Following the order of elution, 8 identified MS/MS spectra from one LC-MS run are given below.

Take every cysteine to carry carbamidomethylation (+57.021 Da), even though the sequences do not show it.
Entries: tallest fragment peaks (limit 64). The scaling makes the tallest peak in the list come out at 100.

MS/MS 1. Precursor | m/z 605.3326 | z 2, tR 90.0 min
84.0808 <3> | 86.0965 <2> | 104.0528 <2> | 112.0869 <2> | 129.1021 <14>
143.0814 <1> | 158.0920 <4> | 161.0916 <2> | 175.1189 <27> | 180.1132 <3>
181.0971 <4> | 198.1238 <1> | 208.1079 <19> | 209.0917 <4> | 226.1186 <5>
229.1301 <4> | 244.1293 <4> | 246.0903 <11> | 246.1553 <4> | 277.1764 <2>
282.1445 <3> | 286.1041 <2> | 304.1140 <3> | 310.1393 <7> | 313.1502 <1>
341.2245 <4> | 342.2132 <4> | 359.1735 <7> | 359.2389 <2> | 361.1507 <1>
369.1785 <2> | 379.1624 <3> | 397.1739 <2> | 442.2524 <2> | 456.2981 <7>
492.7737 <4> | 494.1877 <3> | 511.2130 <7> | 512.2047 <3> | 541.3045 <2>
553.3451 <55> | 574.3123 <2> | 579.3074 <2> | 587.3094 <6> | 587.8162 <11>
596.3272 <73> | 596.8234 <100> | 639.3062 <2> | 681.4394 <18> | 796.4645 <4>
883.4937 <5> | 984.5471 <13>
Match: QPTSDKPPIAR, 99%
Peak assignments:
* 175.1189 = y1
* 246.1553 = y2
* 359.2389 = y3
* 456.2981 = y4
* 553.3451 = y5
* 277.1764 = y5++
* 681.4394 = y6
* 341.2245 = y6++
* 796.4645 = y7
* 883.4937 = y8
* 442.2524 = y8++
* 984.5471 = y9
* 492.7737 = y9++
* 541.3045 = y10++
* 226.1186 = b2
* 158.0920 = y1-NH3
* 229.1301 = y2-NH3
* 342.2132 = y3-NH3
* 208.1079 = b2-H2O
* 209.0917 = b2-NH3
* 310.1393 = b3-NH3
* 397.1739 = b4-NH3
* 511.2130 = b5-H2O
* 512.2047 = b5-NH3
* 639.3062 = b6-H2O
* 369.1785 = b7-NH3++
* 198.1238 = a2
* 596.3272 = prec-H2O++
* 596.8234 = prec-NH3++
* 244.1293 = int DK
* 286.1041 = int TSD-H2O
* 304.1140 = int TSD
* 84.0808 = immonium K-NH3
* 86.0965 = immonium L/I
* 112.0869 = immonium R-NH3

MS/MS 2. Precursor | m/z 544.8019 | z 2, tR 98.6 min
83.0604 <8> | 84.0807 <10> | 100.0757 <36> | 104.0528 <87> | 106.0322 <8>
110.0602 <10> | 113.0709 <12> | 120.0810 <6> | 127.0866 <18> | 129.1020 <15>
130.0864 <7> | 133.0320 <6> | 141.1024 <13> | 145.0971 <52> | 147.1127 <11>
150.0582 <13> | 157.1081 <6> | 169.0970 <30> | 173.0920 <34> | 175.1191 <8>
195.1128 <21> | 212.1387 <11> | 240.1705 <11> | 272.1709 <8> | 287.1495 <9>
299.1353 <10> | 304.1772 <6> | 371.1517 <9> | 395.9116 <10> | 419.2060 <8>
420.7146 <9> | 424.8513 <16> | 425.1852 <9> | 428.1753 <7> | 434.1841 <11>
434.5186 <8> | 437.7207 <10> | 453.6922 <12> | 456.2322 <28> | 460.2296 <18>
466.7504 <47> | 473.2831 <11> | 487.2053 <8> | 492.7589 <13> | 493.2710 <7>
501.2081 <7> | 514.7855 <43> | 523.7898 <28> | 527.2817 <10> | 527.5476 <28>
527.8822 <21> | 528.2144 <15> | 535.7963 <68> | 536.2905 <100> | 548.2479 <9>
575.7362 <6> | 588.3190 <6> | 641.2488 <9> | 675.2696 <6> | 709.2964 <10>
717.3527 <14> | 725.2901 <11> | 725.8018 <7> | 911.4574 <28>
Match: FRDEIRPR, 95%
Peak assignments:
* 175.1191 = y1
* 272.1709 = y2
* 304.1772 = b2
* 419.2060 = b3
* 548.2479 = b4
* 157.1081 = y1-H2O
* 287.1495 = b2-NH3
* 535.7963 = prec-H2O++
* 536.2905 = prec-NH3++
* 120.0810 = immonium F

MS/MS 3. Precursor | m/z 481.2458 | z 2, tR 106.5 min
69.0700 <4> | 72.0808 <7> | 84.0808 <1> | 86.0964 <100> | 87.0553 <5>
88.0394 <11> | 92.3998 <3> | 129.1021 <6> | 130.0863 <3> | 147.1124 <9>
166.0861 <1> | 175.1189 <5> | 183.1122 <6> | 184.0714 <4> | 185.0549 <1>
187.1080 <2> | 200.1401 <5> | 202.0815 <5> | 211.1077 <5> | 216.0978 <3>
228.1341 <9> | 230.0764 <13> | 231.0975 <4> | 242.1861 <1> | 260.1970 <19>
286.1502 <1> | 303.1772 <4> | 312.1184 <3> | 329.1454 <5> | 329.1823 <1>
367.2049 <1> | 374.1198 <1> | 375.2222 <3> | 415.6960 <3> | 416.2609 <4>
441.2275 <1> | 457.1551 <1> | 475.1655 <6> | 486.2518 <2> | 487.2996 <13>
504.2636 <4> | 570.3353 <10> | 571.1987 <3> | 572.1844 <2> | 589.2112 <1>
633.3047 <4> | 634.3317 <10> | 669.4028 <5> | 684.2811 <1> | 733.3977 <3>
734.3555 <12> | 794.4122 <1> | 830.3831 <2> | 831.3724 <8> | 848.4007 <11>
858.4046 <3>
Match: INTEEDIK, 99%
Peak assignments:
* 147.1124 = y1
* 260.1970 = y2
* 375.2222 = y3
* 504.2636 = y4
* 633.3047 = y5
* 734.3555 = y6
* 848.4007 = y7
* 228.1341 = b2
* 329.1823 = b3
* 129.1021 = y1-H2O
* 130.0863 = y1-NH3
* 242.1861 = y2-H2O
* 486.2518 = y4-H2O
* 830.3831 = y7-H2O
* 831.3724 = y7-NH3
* 415.6960 = y7-H2O++
* 211.1077 = b2-NH3
* 684.2811 = b6-H2O
* 200.1401 = a2
* 216.0978 = int NT
* 231.0975 = int TE
* 374.1198 = int EED
* 475.1655 = int TEED
* 84.0808 = immonium K-NH3
* 86.0964 = immonium L/I
* 87.0553 = immonium N
* 88.0394 = immonium D
Probably mixed in: NDVM(ox)ALQR (2+), giving y1 175.1189, b2 230.0764, y2 303.1772, b3 329.1454, y3 416.2609, y4 487.2996, y5 634.3317, y6 733.3977

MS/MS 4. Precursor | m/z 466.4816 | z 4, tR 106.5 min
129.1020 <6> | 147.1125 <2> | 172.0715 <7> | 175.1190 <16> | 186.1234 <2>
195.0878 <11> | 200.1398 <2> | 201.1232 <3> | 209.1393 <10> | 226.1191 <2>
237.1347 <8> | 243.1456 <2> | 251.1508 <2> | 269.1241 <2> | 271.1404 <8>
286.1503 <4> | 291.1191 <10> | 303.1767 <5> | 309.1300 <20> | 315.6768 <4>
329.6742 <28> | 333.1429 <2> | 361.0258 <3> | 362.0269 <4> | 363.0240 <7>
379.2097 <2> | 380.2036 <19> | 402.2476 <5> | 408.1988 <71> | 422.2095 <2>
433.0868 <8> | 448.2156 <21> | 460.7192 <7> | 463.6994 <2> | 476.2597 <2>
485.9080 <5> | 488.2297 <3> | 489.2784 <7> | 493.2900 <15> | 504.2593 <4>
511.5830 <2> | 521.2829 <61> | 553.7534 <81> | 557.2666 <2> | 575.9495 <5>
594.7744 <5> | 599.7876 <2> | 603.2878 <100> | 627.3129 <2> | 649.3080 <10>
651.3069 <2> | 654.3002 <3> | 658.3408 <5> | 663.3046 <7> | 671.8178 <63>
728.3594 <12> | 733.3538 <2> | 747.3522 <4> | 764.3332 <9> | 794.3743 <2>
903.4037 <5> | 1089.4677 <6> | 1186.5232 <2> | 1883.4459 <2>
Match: HGNVIHVGERDCSVQR, 99%
Peak assignments:
* 175.1190 = y1
* 303.1767 = y2
* 402.2476 = y3
* 489.2784 = y4
* 649.3080 = y5
* 764.3332 = y6
* 460.7192 = y7++
* 553.7534 = y9++
* 603.2878 = y10++
* 671.8178 = y11++
* 448.2156 = y11+++
* 728.3594 = y12++
* 485.9080 = y12+++
* 575.9495 = y15+++
* 195.0878 = b2
* 309.1300 = b3
* 408.1988 = b4
* 521.2829 = b5
* 658.3408 = b6
* 329.6742 = b6++
* 379.2097 = b7++
* 286.1503 = y2-NH3
* 903.4037 = y7-NH3
* 1089.4677 = y9-NH3
* 594.7744 = y10-NH3++
* 663.3046 = y11-NH3++
* 291.1191 = b3-H2O
* 504.2593 = b5-NH3
* 380.2036 = a4
* 493.2900 = a5
* 172.0715 = int GN
* 209.1393 = int HV-CO
* 237.1347 = int HV
* 251.1508 = int IH
* 271.1404 = int GNV

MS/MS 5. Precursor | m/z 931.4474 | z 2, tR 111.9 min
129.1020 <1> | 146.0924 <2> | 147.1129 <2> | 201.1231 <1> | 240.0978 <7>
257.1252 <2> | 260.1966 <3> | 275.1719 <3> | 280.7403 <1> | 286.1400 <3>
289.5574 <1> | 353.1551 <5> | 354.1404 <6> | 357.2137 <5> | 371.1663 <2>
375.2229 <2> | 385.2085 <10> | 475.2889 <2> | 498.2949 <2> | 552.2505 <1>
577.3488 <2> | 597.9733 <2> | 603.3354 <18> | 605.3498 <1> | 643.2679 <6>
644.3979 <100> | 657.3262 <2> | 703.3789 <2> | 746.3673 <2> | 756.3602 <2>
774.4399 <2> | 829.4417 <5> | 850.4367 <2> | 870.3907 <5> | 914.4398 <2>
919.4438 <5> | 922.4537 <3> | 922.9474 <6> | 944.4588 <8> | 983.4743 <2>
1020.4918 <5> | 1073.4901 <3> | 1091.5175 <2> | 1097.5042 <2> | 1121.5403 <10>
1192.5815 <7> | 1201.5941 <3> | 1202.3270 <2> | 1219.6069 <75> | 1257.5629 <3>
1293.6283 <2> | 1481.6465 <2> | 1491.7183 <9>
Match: QQNPTTATTSENNSLQK, 99%
Peak assignments:
* 147.1129 = y1
* 275.1719 = y2
* 475.2889 = y4
* 703.3789 = y6
* 919.4438 = y8
* 1020.4918 = y9
* 1121.5403 = y10
* 1192.5815 = y11
* 1293.6283 = y12
* 1491.7183 = y14
* 746.3673 = y14++
* 257.1252 = b2
* 371.1663 = b3
* 129.1020 = y1-H2O
* 240.0978 = b2-NH3
* 353.1551 = b3-H2O
* 354.1404 = b3-NH3
* 552.2505 = b5-NH3
* 922.4537 = prec-H2O++
* 922.9474 = prec-NH3++

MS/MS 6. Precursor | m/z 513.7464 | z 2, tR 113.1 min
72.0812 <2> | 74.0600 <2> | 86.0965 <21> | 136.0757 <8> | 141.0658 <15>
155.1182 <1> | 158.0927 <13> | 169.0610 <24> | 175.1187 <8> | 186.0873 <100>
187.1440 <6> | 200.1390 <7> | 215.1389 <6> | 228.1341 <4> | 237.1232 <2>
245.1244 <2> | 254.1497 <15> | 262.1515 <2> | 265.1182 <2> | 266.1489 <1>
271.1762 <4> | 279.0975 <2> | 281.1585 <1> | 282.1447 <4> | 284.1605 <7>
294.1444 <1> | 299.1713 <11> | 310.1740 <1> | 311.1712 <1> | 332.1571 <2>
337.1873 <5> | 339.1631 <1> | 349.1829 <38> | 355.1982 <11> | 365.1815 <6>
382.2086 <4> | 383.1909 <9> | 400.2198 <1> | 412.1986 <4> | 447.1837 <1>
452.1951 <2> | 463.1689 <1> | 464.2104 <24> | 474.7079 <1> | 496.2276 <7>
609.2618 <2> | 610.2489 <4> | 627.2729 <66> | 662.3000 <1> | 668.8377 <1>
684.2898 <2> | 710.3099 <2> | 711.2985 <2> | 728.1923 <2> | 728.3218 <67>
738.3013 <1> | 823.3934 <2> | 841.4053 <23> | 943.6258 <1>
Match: ANLTYDSSR, 99%
Peak assignments:
* 175.1187 = y1
* 262.1515 = y2
* 349.1829 = y3
* 464.2104 = y4
* 627.2729 = y5
* 728.3218 = y6
* 841.4053 = y7
* 186.0873 = b2
* 299.1713 = b3
* 400.2198 = b4
* 245.1244 = y2-NH3
* 332.1571 = y3-NH3
* 447.1837 = y4-NH3
* 609.2618 = y5-H2O
* 610.2489 = y5-NH3
* 710.3099 = y6-H2O
* 711.2985 = y6-NH3
* 823.3934 = y7-H2O
* 412.1986 = y7-H2O++
* 169.0610 = b2-NH3
* 281.1585 = b3-H2O
* 282.1447 = b3-NH3
* 382.2086 = b4-H2O
* 383.1909 = b4-NH3
* 158.0927 = a2
* 271.1762 = a3
* 187.1440 = int LT-CO
* 200.1390 = int NL-CO
* 215.1389 = int LT
* 228.1341 = int NL
* 237.1232 = int TY-CO
* 265.1182 = int TY
* 279.0975 = int YD
* 74.0600 = immonium T
* 86.0965 = immonium L/I
* 136.0757 = immonium Y

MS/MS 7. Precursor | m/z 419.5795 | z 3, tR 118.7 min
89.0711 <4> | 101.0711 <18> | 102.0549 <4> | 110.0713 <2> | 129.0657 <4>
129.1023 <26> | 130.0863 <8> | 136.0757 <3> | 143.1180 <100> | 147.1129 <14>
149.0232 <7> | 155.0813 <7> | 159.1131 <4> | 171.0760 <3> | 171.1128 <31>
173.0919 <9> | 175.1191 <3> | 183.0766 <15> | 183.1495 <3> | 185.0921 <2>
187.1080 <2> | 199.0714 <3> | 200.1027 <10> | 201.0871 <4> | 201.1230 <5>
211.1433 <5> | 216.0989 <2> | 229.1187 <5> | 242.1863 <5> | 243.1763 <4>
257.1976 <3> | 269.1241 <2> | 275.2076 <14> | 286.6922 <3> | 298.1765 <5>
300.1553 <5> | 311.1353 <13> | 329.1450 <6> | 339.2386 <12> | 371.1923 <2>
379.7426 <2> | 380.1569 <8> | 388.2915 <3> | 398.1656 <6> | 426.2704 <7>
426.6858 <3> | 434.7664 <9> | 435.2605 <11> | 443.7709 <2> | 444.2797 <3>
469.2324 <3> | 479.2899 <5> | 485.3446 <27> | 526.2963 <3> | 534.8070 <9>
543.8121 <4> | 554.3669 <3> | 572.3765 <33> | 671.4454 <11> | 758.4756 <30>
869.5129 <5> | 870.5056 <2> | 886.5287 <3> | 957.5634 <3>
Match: AVEAQSVSPLKK, 99%
Peak assignments:
* 147.1129 = y1
* 275.2076 = y2
* 388.2915 = y3
* 485.3446 = y4
* 243.1763 = y4++
* 572.3765 = y5
* 286.6922 = y5++
* 671.4454 = y6
* 758.4756 = y7
* 379.7426 = y7++
* 886.5287 = y8
* 443.7709 = y8++
* 957.5634 = y9
* 479.2899 = y9++
* 543.8121 = y10++
* 171.1128 = b2
* 300.1553 = b3
* 371.1923 = b4
* 129.1023 = y1-H2O
* 130.0863 = y1-NH3
* 257.1976 = y2-H2O
* 554.3669 = y5-H2O
* 869.5129 = y8-NH3
* 434.7664 = y8-H2O++
* 435.2605 = y8-NH3++
* 534.8070 = y10-H2O++
* 143.1180 = a2
* 159.1131 = int SV-CO
* 173.0919 = int EA-CO
* 183.0766 = int EA-H2O
* 183.1495 = int PL-CO
* 185.0921 = int SP
* 187.1080 = int SV
* 200.1027 = int AQ
* 201.0871 = int EA
* 201.1230 = int VE-CO
* 211.1433 = int PL
* 216.0989 = int QS
* 229.1187 = int VE
* 242.1863 = int LK
* 298.1765 = int SPL
* 311.1353 = int EAQ-H2O
* 329.1450 = int EAQ
* 339.2386 = int PLK
* 426.2704 = int SPLK
* 101.0711 = immonium Q
* 102.0549 = immonium E

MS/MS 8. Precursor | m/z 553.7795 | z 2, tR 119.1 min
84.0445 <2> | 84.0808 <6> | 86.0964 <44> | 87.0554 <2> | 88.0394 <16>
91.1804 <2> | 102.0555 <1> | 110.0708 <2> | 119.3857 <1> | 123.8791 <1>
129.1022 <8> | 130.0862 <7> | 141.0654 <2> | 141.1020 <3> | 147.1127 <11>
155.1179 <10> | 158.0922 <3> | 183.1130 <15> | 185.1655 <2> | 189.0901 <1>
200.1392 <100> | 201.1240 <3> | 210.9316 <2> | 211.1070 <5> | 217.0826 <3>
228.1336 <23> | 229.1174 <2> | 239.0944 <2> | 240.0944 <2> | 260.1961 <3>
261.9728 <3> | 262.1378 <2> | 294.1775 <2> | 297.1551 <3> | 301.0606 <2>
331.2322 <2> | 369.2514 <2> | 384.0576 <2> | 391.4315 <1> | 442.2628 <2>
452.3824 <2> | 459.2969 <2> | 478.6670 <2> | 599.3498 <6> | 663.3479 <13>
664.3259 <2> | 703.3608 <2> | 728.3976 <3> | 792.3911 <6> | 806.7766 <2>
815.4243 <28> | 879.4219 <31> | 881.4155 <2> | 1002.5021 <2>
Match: NLSEGM(ox)QALK, 99%
Peak assignments:
* 147.1127 = y1
* 260.1961 = y2
* 331.2322 = y3
* 663.3479 = y6
* 792.3911 = y7
* 879.4219 = y8
* 228.1336 = b2
* 129.1022 = y1-H2O
* 130.0862 = y1-NH3
* 442.2628 = y4-NH3
* 599.3498 = y6-CH4SO
* 815.4243 = y8-CH4SO
* 211.1070 = b2-NH3
* 297.1551 = b3-H2O
* 87.0554 = a1
* 200.1392 = a2
* 183.1130 = int LS-H2O
* 201.1240 = int LS
* 217.0826 = int SE
* 84.0445 = immonium E-H2O
* 84.0808 = immonium K-NH3
* 86.0964 = immonium L/I
* 102.0555 = immonium E

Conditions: The digestion used trypsin.